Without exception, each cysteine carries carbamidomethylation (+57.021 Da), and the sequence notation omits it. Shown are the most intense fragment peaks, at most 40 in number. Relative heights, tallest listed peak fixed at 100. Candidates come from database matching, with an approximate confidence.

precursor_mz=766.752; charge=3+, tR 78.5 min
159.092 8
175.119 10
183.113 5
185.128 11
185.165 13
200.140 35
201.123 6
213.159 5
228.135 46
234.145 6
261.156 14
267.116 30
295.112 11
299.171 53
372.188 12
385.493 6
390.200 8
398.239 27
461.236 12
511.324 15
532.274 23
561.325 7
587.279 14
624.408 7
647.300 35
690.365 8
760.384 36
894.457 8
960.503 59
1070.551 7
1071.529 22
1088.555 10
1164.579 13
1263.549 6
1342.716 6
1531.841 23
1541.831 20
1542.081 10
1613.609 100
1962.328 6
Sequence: NIAVLISGGGTNLQSLIDAAENK
Confidence in the match: confident
Theoretical neutral mass: 2297.2227 Da
Matched intensity: 62%
Bond coverage: 13 of 22
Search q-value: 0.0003
Source protein: Phosphoribosylglycinamide formyltransferase (purN, A0A0B7GRV5)
Neutral mass: 2297.234 Da
Residues whose order the peaks leave open: N1-I2, S7-L13, S15-L16, N22-K23
Assigned peaks:
183.113: IS-H2O internal
185.128: IA internal
185.165: VL-CO internal
200.140: a2
201.123: IS internal
213.159: VL internal
228.135: b2
261.156: y2
299.171: b3
372.188: y3-H2O
390.200: y3
398.239: b4
461.236: y4
511.324: b5
532.274: y5
624.408: b6
647.300: y6
760.384: y7
894.457: y18++
960.503: y9
1070.551: y10-H2O
1071.529: y10-NH3
1088.555: y10

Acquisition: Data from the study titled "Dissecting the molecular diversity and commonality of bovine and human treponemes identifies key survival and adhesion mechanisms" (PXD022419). Recorded for this sample: organism: Treponema phagedenis; material: cell pellet. Protease used: trypsin. What were the spectra measured on? Q Exactive.